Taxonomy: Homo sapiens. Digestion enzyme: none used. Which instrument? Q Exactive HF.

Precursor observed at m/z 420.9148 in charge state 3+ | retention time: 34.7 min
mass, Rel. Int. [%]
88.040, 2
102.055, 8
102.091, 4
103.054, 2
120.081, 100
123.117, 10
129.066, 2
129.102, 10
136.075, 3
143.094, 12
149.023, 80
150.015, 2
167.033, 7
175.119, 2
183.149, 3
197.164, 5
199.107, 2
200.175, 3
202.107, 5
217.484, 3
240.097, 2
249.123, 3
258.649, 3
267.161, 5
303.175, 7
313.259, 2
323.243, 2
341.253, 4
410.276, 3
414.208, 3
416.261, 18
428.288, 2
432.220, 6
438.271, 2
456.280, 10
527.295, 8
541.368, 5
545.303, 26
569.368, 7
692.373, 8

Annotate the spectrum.
416.261: y3, 545.303: y4, 692.373: y5, 341.253: b3, 456.280: b4, 569.368: b5, 527.295: y4-H2O, 323.243: b3-H2O, 438.271: b4-H2O, 200.175: a2, 313.259: a3, 428.288: a4, 541.368: a5, 414.208: internal-EQR, 88.040: imm D, 102.055: imm E, 120.081: imm F

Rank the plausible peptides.
KVLDIFEQRL (high)

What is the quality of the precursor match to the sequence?
The calculated m/z comes out at 420.9152, for an error of -1.0 ppm.

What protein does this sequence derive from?
Rho guanine nucleotide exchange factor 40 (ARHGEF40, Q8TER5), residues 852 to 861.